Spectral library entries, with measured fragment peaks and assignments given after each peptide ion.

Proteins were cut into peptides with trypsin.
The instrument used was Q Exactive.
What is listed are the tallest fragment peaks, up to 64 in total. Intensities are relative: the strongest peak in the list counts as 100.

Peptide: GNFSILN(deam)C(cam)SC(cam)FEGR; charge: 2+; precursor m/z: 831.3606
[120.081,32] <imm. F>
[129.103,10]
[136.076,9]
[147.113,7]
[159.092,9]
[172.072,33] <b2>
[173.129,12] <int(SI-CO)>
[175.120,8] <y1>
[183.113,6] <int(SI-H2O)>
[185.165,9]
[201.124,17] <int(SI)>
[213.160,8]
[215.139,8]
[218.150,8]
[229.119,26] <int(LN(deam))>
[232.141,18] <y2>
[235.108,8] <int(FS)>
[240.135,8]
[243.134,9]
[274.120,7]
[282.182,7]
[284.197,6]
[300.192,8]
[319.140,16] <b3>
[328.187,26]
[330.181,6]
[337.151,7]
[354.176,6]
[361.146,9]
[361.191,6]
[371.135,24]
[387.204,6]
[388.162,28] <b4-H2O>
[389.140,10] <b4-NH3>
[403.232,6]
[404.214,18]
[406.172,12] <b4>
[413.277,6]
[456.225,14]
[484.221,9]
[501.247,13] <b5-H2O>
[502.244,6]
[508.254,6] <y4>
[517.302,6]
[568.301,6]
[572.229,7] <y9^2>
[664.372,6]
[668.277,7] <y5>
[755.315,22] <y6>
[777.394,8]
[802.358,11]
[803.351,6]
[915.344,47] <y7>
[1013.338,8] <y8-NH3>
[1030.371,97] <y8>
[1091.552,9]
[1092.537,19]
[1143.458,100] <y9>
[1220.599,8]
[1221.583,12]
[1256.538,17] <y10>
[1281.668,6]
[1334.664,8]
[1343.577,19] <y11>
Confidence: very high